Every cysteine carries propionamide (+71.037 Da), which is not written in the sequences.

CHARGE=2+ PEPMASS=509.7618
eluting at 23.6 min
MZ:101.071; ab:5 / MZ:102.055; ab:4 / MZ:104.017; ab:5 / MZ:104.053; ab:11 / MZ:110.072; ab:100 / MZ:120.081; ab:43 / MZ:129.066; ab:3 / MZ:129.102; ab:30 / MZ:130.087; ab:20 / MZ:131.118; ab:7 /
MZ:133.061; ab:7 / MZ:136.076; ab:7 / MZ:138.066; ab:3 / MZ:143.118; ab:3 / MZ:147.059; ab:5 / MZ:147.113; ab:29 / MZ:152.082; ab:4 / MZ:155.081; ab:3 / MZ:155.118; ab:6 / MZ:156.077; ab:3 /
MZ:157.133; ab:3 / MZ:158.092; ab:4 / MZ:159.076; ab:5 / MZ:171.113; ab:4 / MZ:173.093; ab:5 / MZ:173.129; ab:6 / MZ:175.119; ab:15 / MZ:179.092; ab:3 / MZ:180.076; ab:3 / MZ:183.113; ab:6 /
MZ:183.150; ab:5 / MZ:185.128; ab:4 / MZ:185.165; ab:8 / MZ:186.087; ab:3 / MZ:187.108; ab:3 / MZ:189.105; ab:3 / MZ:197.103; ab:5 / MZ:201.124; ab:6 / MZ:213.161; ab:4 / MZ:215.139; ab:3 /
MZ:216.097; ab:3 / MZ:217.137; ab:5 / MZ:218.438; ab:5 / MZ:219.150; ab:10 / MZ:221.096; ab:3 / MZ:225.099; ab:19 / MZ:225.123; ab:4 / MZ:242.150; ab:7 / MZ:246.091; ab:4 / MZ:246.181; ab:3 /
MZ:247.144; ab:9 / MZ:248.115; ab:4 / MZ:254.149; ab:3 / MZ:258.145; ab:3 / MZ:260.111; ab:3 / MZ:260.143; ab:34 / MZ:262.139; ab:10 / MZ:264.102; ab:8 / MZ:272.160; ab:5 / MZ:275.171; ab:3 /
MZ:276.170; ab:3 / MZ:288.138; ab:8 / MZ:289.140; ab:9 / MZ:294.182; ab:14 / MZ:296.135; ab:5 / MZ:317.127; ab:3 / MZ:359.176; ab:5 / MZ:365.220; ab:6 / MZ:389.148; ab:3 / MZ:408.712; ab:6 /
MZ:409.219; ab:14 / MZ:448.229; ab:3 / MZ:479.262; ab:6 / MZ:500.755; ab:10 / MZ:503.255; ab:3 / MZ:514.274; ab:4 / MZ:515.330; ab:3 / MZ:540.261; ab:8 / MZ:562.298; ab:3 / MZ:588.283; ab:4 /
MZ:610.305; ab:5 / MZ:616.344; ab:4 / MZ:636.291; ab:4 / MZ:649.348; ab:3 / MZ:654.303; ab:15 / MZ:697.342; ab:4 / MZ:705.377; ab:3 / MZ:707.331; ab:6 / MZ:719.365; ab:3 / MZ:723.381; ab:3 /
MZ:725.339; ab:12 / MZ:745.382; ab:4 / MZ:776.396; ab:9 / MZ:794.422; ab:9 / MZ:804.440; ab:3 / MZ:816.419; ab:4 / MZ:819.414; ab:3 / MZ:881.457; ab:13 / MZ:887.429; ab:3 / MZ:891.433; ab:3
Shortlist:
1. HSALMNAFK (prob. 0.99)
Modifications: none
Molecular formula: C45H71N13O12S
Theoretical neutral mass: 1017.5066 Da
Precursor error: +2.4 ppm
Bonds covered: 8 of 8
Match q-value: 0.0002
Precursor neutral mass: 1017.509 Da
Residues whose order the peaks leave open: none
Fragment assignments: 104.053: imm M, 110.072: imm H, 120.081: imm F, 129.102: y1-H2O+, 130.087: y1-NH3+, 147.113: y1+, 157.133: AL-CO internal, 158.092: NA-CO internal, 159.076: SA internal, 185.128: AL internal, 186.087: NA internal, 197.103: a2+, 225.099: b2+, 246.091: MN internal, 254.149: SAL-H2O internal, 272.160: SAL internal, 276.170: y2-H2O+, 294.182: y2+, 296.135: b3+, 317.127: MNA internal, 359.176: LMN internal, 365.220: y3+, 409.219: b4+, 479.262: y4+, 500.755: parent-H2O++, 540.261: b5+, 610.305: y5+, 636.291: b6-H2O+, 654.303: b6+, 697.342: a7+, 707.331: b7-H2O+, 723.381: y6+, 725.339: b7+, 794.422: y7+, 881.457: y8+

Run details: The digesting enzyme was trypsin. Data acquired on Q Exactive.